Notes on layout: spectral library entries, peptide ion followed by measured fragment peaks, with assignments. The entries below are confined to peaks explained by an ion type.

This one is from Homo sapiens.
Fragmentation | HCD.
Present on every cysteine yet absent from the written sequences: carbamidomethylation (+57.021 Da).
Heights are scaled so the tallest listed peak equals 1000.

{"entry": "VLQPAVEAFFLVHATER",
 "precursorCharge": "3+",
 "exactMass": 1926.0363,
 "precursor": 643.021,
 "peakList": [[185.165, 550, "a2"], [201.123, 146, "internal-VE-CO"], [213.160, 363, "b2"], [229.118, 73, "internal-VE"], [242.150, 210, "internal-LQ"], [268.165, 217, "internal-PAV"], [300.155, 114, "internal-AVE"], [307.154, 104, "y5++"], [341.218, 229, "b3"], [397.208, 197, "internal-PAVE"], [405.209, 134, "y3"], [468.247, 219, "internal-PAVEA"], [476.247, 259, "y4"], [486.766, 75, "y8++"], [529.616, 149, "y14+++"], [560.299, 81, "y9++"], [595.822, 167, "y10++"], [613.304, 671, "y5"], [615.311, 149, "internal-PAVEAF"], [651.336, 124, "y11-H2O++"], [660.342, 305, "y11++"], [709.875, 291, "y12++"], [712.374, 542, "y6"], [745.393, 178, "y13++"], [793.918, 1000, "y14++"], [825.458, 462, "y7"], [848.944, 266, "y15-H2O++"], [849.441, 315, "y15-NH3++"], [972.523, 634, "y8"], [1119.594, 577, "y9"], [1190.630, 457, "y10"], [1319.675, 439, "y11"], [1418.736, 128, "y12"], [1489.774, 74, "y13"]]}
ID confidence: confident, 99%

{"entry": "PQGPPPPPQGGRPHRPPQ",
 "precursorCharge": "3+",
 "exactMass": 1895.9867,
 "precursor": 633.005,
 "peakList": [[101.071, 24, "imm(Q)"], [127.087, 50, "internal-GP-CO"], [129.066, 15, "y1-H2O"], [155.082, 66, "internal-GP"], [167.118, 13, "internal-PP-CO"], [186.088, 15, "internal-QG"], [195.113, 38, "internal-PP"], [198.124, 89, "a2"], [226.119, 250, "b2"], [244.129, 27, "y2"], [252.135, 23, "internal-GPP"], [266.114, 54, "b3-NH3"], [283.141, 116, "b3"], [341.183, 60, "y3"], [349.187, 17, "internal-GPPP"], [363.167, 15, "b4-NH3"], [380.193, 19, "b4"], [538.959, 108, "y15+++"], [613.829, 32, "y11++"], [627.327, 25, "precursor-NH3+++"], [627.662, 37, "precursor-NH3+++ isotope"], [653.842, 36, "y12-NH3++"], [662.356, 99, "y12++"], [702.370, 43, "y13-NH3++"], [710.882, 344, "y13++"], [731.395, 38, "y6"], [750.896, 78, "y14-NH3++"], [759.408, 466, "y14++"], [799.421, 34, "y15-NH3++"], [807.935, 333, "y15++"], [827.932, 77, "y16-NH3++"], [836.445, 1000, "y16++"], [891.961, 72, "y17-NH3++"], [900.476, 49, "y17++"], [1209.625, 15, "y11-NH3"], [1306.673, 19, "y12-NH3"], [1323.698, 15, "y12"], [1403.728, 19, "y13-NH3"], [1420.755, 20, "y13"]]}
ID confidence: confident, 99%